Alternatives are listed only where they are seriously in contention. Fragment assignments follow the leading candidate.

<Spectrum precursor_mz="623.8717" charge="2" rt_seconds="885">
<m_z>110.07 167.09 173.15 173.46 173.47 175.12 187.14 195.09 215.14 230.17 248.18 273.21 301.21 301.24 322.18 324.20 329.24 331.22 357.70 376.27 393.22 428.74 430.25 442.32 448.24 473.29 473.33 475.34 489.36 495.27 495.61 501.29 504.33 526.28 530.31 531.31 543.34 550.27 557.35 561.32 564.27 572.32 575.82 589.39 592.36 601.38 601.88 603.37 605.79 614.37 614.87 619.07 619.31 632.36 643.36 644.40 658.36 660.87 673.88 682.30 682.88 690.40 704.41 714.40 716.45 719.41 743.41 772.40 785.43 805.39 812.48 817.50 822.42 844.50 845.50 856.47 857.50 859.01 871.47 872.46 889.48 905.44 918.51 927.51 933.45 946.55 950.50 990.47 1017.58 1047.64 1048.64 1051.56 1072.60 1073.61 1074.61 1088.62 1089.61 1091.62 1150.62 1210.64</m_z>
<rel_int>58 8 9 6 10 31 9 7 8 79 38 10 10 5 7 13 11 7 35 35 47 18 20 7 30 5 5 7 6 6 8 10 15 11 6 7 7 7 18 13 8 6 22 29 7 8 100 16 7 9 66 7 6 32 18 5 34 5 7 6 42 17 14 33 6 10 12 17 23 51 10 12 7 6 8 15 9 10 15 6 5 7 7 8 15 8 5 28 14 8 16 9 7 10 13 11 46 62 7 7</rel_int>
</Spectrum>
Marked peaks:
  376.27 y(1) +K[TMT6plex]
  475.34 y(2) +V
  589.39 y(3) +N
  704.41 y(4) +D
  817.50 y(5) +I
  946.55 y(6) +E
  301.21 b(1) +[TMT6plex]-A
  430.25 b(2) +E
  543.34 b(3) +I
  658.36 b(4) +D
  772.40 b(5) +N
  871.47 b(6) +V
  273.21 a(1)
  614.87 parent-H2O++
  230.17 cleaved tag
Proposed sequence: [TMT6plex]-AEIDNVK[TMT6plex] [near certain]
Elemental formula: C49[13C]8H97N11[15N]2O17; Calculated mass: 1245.7334 Da; Share of listed intensity explained: 22%; Cleavages seen: 6 of 6; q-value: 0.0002

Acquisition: The material is from Thermochaetoides thermophila. Conditions of this sample: strain: CGMCC 3.17990; material: mycelium; medium: CCM medium; time: 3 days growth; temperature: 30, 50 and 55 °C mixed in one TMT set; fraction: 10. Proteolytic enzyme: trypsin. Instrument: Q Exactive Plus, HCD.